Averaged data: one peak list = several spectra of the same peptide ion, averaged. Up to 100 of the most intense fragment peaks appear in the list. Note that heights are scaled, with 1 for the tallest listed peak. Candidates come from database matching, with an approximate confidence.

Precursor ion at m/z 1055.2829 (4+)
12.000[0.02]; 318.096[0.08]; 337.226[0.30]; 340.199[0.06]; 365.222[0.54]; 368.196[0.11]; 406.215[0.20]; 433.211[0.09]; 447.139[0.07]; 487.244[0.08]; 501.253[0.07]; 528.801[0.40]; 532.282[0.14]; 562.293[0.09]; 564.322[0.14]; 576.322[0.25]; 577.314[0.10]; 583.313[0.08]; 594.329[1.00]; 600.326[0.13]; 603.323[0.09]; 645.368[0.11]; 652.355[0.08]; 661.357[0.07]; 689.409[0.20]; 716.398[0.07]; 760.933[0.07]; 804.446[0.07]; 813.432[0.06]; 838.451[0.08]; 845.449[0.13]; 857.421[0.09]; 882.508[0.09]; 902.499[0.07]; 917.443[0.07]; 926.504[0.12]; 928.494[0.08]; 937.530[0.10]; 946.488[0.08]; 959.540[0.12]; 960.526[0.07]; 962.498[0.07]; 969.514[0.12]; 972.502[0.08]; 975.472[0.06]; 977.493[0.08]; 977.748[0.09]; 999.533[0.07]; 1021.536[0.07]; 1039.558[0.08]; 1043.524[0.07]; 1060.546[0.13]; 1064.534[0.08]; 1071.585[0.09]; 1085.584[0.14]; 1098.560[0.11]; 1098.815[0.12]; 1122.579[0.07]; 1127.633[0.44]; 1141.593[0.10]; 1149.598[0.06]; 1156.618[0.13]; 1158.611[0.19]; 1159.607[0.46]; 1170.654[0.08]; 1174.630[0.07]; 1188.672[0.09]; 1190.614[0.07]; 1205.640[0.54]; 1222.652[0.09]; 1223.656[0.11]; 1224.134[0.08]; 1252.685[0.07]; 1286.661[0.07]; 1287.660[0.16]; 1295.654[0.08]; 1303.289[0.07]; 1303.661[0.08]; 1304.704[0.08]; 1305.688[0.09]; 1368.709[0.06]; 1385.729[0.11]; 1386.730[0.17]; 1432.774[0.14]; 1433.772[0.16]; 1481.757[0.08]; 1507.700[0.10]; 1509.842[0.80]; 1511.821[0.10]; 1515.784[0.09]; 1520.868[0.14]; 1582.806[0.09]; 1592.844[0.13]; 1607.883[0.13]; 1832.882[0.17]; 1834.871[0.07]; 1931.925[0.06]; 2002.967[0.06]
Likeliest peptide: FGVEVIAETNVPLDPN(deam)VHQAIAMVESDDVAPGNVLGIMQK
Match probability: 0.90
Formula: C185H297N47O61S2 | Bond coverage: 18 of 39 | Organism: Escherichia coli | Stretches of unproven order: F1-V3, L13-A22, V24-V29, G32-V34, G36-I37, M38-K40
Fragment assignments:
y3 +MQK	406.215
y5 +GI	576.322
y6 +L	689.409
y9 +GNV	959.540
y10++ +P	528.801
y11 +A	1127.633
y11++	564.322
y28++	1481.757
y37+++	1305.688
b4	433.211
b5 +V	532.282
b6 +I	645.368
b7 +A	716.398
b8 +E	845.449
b9 +T	946.488
b10 +N	1060.546
b11 +V	1159.607
b22++	1158.611
b23++ +M	1224.134
y10-NH3	1039.558
b9-H2O	928.494
b10-NH3	1043.524
b11-H2O	1141.593
b22-H2O++	1149.598
int SDD	318.096
int PGNV	368.196
int ESDD	447.139

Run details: The sample originates from Escherichia coli. Fragmentation | HCD.